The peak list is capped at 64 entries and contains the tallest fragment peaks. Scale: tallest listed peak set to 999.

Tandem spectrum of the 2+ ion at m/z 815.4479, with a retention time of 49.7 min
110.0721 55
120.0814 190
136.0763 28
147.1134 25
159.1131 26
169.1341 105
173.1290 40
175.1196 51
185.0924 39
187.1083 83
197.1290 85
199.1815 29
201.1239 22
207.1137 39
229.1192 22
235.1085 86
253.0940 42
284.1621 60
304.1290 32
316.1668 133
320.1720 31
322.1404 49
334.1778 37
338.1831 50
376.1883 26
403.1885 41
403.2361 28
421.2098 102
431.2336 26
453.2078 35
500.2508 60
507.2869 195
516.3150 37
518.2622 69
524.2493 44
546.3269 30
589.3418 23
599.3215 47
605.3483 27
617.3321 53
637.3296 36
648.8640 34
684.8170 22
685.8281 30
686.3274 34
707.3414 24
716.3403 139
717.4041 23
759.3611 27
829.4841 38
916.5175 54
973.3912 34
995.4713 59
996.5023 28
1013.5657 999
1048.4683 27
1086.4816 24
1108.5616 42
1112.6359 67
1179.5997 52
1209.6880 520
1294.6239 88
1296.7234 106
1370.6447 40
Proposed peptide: VSFSPVPSLAEIVER (confidence 99%)
Modifications: none; Chemical formula: C74H120N18O23; Theoretical neutral mass: 1628.8774 Da; Cleavages seen: 10 of 14; Species: Homo sapiens; Precursor neutral mass: 1628.881 Da; Residues whose order the peaks leave open: V1-S2, L9-E11, V13-E14
Interpreted peaks:
mz,ion
175.1196,y1
403.2361,y3
516.3150,y4
829.4841,y7
916.5175,y8
1013.5657,y9
507.2869,y9++
1112.6359,y10
1209.6880,y11
605.3483,y11++
1296.7234,y12
648.8640,y12++
187.1083,b2
334.1778,b3
421.2098,b4
518.2622,b5
617.3321,b6
316.1668,b3-H2O
500.2508,b5-H2O
599.3215,b6-H2O
159.1131,a2
169.1341,int. PV-CO
173.1290,int. SL-CO
185.0924,int. SP
197.1290,int. PV
201.1239,int. SL
207.1137,int. SF-CO
229.1192,int. VE
235.1085,int. SF
284.1621,int. SPV
304.1290,int. SFS-H2O
322.1404,int. SFS
431.2336,int. FSPV
120.0814,Imm-F

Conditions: Sampled organism(s): Homo sapiens. Spectra were acquired by HCD fragmentation.